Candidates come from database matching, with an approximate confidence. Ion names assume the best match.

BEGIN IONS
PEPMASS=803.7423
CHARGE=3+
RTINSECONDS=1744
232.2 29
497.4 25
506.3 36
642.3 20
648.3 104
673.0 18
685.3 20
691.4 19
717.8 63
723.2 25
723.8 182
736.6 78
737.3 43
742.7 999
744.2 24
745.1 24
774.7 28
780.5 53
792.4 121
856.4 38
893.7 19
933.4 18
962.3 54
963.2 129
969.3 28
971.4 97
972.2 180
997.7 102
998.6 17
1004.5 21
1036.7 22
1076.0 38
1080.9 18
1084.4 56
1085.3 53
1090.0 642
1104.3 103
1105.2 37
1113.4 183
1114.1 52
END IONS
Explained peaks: 232.2 y2 | 506.3 y9²⁺ | 648.3 y17³⁺ | 723.8 y19³⁺ | 737.3 y13²⁺ | 742.7 y20³⁺ | 971.4 y17²⁺ | 1084.4 y19²⁺ | 1090.0 b20²⁺ | 1104.3 y20-H2O²⁺ | 1113.4 y20²⁺
Plausible peptides:
- AIGPEPWNAAYVEPSRRPADGR	good
Calculated monoisotopic mass: 2408.1985 Da; Error: +2.7 ppm; Cleavages seen: 6 of 21; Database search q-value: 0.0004; Organism: Trichococcus patagoniensis

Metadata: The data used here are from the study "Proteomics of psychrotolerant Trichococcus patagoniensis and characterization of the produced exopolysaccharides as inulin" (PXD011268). The biological material was derived from Trichococcus patagoniensis. The digest was prepared with trypsin. Fragmentation by CID; spectra measured on LTQ Orbitrap. Fragments were measured at unit resolution, so match them within 0.5 m/z.